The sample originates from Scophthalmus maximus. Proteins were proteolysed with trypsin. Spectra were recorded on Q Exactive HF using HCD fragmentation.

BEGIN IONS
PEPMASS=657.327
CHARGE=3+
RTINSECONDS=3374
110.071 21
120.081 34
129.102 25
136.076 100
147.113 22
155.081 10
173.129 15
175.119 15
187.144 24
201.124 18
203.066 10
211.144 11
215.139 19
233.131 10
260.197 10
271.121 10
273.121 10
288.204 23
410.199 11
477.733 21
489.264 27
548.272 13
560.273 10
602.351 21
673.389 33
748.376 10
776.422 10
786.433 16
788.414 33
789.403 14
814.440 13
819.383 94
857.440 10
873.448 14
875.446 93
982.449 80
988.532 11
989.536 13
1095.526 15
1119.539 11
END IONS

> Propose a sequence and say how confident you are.
MRPYVGDYLSDAIDNIK (99%)

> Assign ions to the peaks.
y1-H2O 129.102, imm Y 136.076, y1 147.113, internal LS-CO 173.129, internal LS 201.124, internal SD 203.066, y2 260.197, b2-NH3 271.121, b7 2+ 410.199, y4 489.264, y5 602.351, y6 673.389, y7 788.414, b7 819.383, y8-H2O 857.440, y8 875.446, b8 982.449, y9 988.532, y9 iso1 989.536, b9 1095.526

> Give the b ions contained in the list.
b7, b8 and b9.

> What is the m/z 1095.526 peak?
m/z 1095.526 represents b9, namely the first 9 residues (MRPYVGDYL), charge 1+.

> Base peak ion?
The identity of the m/z 136.076 peak is imm Y: the immonium ion of tyrosine.

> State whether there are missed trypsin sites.
Missed cleavages: none.